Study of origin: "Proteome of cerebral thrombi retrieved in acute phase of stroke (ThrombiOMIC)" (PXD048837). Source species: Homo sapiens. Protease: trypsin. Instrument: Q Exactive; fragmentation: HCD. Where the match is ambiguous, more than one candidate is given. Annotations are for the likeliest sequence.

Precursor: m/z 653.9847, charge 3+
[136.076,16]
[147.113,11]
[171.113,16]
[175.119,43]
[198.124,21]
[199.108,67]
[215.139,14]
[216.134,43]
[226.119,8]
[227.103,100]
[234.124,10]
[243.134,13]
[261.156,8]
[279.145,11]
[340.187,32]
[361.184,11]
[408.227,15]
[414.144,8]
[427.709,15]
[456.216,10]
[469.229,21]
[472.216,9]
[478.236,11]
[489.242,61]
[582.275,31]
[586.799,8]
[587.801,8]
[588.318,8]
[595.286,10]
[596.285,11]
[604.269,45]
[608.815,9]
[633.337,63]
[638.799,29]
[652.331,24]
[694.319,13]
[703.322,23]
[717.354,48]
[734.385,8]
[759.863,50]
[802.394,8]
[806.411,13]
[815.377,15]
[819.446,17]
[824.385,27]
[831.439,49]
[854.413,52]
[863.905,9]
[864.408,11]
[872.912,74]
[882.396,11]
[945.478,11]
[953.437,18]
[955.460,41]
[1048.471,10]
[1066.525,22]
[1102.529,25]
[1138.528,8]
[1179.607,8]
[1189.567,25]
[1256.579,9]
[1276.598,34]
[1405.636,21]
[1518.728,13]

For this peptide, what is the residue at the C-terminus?
The residue is arginine (R).

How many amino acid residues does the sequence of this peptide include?
Number of residues: 17.

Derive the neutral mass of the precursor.
The value is 1958.932 Da, the product of (m/z − 1.00728) and 3.

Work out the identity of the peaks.
| m/z | ion |
|---|---|
| 175.119 | y_1 |
| 198.124 | b_2-H2O |
| 199.108 | b_2-NH3 |
| 215.139 | int. EL-CO |
| 216.134 | b_2 |
| 227.103 | int. PE |
| 243.134 | int. EL |
| 340.187 | int. PEL |
| 361.184 | y_3 |
| 427.709 | y_7²⁺ |
| 469.229 | y_8-H2O²⁺ |
| 472.216 | y_4-NH3 |
| 478.236 | y_8²⁺ |
| 489.242 | y_4 |
| 582.275 | y_15³⁺ |
| 595.286 | y_10²⁺ |
| 604.269 | y_5 |
| 638.799 | y_11²⁺ |
| 694.319 | y_12-H2O²⁺ |
| 703.322 | y_12²⁺ |
| 717.354 | y_6 |
| 759.863 | y_13²⁺ |
| 815.377 | y_14-H2O²⁺ |
| 824.385 | y_14²⁺ |
| 854.413 | y_7 |
| 863.905 | y_15-H2O²⁺ |
| 864.408 | y_15-H2O²⁺ iso1 |
| 872.912 | y_15²⁺ |
| 955.460 | y_8 |
| 1102.529 | y_9 |
| 1189.567 | y_10 |
| 1276.598 | y_11 |
| 1405.636 | y_12 |
| 1518.728 | y_13 |

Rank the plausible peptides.
SKPELESSFTHLDQGER
Certainty: 0.99
Other contenders: none